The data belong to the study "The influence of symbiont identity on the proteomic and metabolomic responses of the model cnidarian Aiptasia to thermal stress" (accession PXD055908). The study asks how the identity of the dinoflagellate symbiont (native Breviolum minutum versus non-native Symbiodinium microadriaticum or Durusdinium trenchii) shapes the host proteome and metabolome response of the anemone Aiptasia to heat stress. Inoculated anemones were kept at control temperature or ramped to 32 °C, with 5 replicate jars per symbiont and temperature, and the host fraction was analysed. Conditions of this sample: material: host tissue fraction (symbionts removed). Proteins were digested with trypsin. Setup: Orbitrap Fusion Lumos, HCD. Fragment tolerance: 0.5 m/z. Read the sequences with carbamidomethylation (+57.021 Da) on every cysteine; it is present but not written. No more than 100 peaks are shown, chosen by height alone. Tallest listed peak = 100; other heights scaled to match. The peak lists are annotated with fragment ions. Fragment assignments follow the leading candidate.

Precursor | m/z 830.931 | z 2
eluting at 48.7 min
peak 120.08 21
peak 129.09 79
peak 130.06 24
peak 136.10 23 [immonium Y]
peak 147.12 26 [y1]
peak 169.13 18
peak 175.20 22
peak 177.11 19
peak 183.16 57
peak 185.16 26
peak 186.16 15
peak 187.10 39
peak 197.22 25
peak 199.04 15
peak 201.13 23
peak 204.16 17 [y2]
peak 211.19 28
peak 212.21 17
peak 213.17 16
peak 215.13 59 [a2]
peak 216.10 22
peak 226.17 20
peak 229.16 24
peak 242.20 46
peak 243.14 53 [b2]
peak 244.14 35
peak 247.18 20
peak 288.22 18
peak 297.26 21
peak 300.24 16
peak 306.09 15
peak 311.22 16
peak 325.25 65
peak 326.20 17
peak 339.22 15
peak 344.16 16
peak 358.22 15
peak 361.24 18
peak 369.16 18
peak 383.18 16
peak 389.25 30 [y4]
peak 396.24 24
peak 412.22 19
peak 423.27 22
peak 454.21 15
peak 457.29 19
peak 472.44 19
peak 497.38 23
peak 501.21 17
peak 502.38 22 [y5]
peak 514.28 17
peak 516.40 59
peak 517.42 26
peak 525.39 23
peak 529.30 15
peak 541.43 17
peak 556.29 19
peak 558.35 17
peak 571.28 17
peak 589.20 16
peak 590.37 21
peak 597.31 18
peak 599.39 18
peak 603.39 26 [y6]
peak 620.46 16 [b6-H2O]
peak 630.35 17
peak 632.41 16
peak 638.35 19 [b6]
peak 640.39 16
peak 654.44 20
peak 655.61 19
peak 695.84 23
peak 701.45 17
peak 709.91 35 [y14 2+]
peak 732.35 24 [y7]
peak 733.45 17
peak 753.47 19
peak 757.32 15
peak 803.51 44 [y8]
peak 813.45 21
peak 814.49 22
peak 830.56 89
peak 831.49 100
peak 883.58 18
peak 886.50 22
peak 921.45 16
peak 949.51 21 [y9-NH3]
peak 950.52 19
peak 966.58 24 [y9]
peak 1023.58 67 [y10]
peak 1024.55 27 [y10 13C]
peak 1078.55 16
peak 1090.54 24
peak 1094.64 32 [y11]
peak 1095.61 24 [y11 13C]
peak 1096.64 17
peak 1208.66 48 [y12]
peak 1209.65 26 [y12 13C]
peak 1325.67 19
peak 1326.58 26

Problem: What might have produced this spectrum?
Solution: ELPLNAGYAETINAGK
Confidence in the match: 0.99

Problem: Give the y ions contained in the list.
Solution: y1, y2, y4, y5, y6, y7, y8, y9, y10, y11, y12 and y14.